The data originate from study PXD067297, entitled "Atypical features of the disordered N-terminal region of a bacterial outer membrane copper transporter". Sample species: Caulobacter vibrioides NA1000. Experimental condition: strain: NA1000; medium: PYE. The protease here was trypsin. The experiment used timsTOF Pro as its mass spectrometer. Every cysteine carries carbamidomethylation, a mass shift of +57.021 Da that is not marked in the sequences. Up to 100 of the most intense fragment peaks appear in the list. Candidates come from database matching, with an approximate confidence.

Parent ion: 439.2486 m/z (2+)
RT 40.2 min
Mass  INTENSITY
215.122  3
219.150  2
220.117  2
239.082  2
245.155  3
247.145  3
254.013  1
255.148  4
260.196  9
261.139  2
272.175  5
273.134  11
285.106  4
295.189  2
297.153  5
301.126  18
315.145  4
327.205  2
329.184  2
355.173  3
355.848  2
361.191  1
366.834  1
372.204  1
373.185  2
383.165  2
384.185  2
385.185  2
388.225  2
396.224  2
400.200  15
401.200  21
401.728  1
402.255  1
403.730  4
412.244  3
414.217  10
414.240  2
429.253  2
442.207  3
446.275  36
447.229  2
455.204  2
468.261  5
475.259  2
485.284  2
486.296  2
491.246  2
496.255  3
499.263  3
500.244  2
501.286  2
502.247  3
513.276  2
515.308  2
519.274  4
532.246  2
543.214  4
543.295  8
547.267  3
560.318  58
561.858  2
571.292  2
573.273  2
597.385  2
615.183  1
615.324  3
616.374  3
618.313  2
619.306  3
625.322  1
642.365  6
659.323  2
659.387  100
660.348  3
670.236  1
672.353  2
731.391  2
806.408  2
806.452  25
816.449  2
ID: AFVNWLK
Posterior probability: 99%
Modified residues: none
Elemental formula: C44H64N10O9
Monoisotopic mass: 876.4858 Da
Precursor mass error: -3.6 ppm
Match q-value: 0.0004
Protein: LysR-family transcriptional regulator (CCNA_01174, A0A0H3C7A7)
Location: 293-299
Precursor neutral mass: 876.483 Da
Fragment ions: 260.196 is y2+; 446.275 is y3+; 560.318 is y4+; 659.387 is y5+; 806.452 is y6+; 403.730 is y6++; 731.391 is b6+; 429.253 is y3-NH3+; 543.295 is y4-NH3+; 642.365 is y5-NH3+; 414.217 is b4-H2O+; 219.150 is int FV-CO; 247.145 is int FV; 400.200 is int VNW; 547.267 is int FVNW